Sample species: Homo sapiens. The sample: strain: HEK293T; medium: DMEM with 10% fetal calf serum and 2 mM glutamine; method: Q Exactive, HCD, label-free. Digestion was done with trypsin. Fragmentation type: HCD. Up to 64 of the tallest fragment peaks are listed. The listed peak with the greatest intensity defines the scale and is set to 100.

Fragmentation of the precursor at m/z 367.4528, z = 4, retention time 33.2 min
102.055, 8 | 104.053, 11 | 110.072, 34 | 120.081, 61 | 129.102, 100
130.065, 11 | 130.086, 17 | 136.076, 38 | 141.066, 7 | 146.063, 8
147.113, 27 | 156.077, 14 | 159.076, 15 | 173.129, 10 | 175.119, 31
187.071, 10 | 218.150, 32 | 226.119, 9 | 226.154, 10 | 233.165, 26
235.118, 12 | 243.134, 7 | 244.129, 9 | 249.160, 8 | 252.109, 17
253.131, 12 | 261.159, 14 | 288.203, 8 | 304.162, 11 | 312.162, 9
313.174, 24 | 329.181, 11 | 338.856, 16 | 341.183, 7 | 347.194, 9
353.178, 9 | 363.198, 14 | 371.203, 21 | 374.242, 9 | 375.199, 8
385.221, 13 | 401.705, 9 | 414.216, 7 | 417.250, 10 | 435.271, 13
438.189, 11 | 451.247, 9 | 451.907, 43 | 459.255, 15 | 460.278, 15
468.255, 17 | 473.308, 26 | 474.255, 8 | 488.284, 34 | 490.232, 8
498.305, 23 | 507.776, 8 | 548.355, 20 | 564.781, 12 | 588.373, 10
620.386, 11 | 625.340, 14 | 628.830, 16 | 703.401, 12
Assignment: LPKDFYDKIEAK
Estimated confidence: 99%
Also possible: -
Formula: C69H107N15O20
Precursor error: +0.3 ppm
Share of listed intensity explained: 40%
Source protein: Cytoskeleton-associated protein 5 (CKAP5, Q14008)
Location: 280-291
Protein's organism: Homo sapiens
Precursor neutral mass: 1465.782 Da
Ion assignments: y1-H2O 129.102; imm. F 120.081; y11^3 451.907; imm. Y 136.076; y2 218.150; y1 147.113; y1-NH3 130.086; y10^2 628.830; y4 460.278; parent-NH3^4 363.198; y9^2 564.781; y6 703.401; y3-H2O 329.181; y5 588.373; y3 347.194; imm. E 102.055; int PKD 341.183